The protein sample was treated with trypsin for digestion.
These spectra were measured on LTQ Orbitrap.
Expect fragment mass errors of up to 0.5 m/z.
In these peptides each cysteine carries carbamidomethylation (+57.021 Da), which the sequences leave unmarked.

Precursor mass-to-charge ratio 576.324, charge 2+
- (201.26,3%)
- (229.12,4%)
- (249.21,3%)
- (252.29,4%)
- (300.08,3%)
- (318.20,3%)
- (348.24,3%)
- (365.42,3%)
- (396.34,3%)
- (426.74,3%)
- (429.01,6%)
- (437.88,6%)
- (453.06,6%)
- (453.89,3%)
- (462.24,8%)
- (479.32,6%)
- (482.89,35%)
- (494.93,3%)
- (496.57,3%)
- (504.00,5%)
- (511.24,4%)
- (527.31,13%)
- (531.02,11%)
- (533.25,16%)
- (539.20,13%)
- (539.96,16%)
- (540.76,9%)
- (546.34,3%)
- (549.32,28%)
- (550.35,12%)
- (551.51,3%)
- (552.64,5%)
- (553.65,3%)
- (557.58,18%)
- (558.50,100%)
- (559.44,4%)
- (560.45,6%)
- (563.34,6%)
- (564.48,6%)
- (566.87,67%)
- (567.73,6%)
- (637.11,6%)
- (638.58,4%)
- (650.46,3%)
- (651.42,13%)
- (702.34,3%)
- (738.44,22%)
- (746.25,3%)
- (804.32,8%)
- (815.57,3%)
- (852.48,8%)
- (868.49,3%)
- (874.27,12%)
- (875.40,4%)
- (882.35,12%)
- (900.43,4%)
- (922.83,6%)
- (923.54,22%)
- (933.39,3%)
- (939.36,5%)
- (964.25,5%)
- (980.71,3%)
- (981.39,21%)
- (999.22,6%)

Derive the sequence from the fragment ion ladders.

A neutral mass of 1150.633 Da follows from the precursor at m/z 576.324 with charge 2+.

From a start of water plus a proton (19.018), the y ions read from the C-terminal end:
y? 252.29: +233.27 = an unresolved gap
y? 365.42: +113.13 = L/I
y? 479.32: +113.90 = N
y? 550.35: +71.03 = A
y? 651.42: +101.07 = T
y? 738.44: +87.02 = S
y? 852.48: +114.04 = N
y? 923.54: +71.06 = A
The whole peptide (MH+) lies 228.10 above the last y ion, matching possibly D + L/I, or E + V, or M + P, or N + N

b series read N-terminus first; origin at a proton (1.007):
b2 229.12: +228.11 = possibly D + L/I, or E + V, or M + P, or N + N
b3 300.08: +70.96 = A
b? 900.43: +600.35 = an unresolved gap
Last b ion to whole peptide (MH+, less water): 233.20 = an unresolved gap

Combined: <228.11>ANSTANL<233.27>. These steps give only the mass of each gap. Each L may be isoleucine.

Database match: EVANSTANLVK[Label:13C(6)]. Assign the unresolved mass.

EV weighs 228.111, for the gap of 228.11.
VK[Label:13C(6)] weighs 233.184, for the gap of 233.27.
Whole peptide: calculated 1150.629 Da, measured 1150.633.

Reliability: 99%
Annotated peaks: 229.12 -> b_2, 252.29 -> y_2, 300.08 -> b_3, 348.24 -> y_3-NH3, 365.42 -> y_3, 426.74 -> y_8++, 479.32 -> y_4, 533.25 -> y_5-NH3, 550.35 -> y_5, 551.51 -> y_5 iso1, 566.87 -> precursor-H2O++, 651.42 -> y_6, 738.44 -> y_7, 852.48 -> y_8, 882.35 -> b_9-H2O, 900.43 -> b_9, 923.54 -> y_9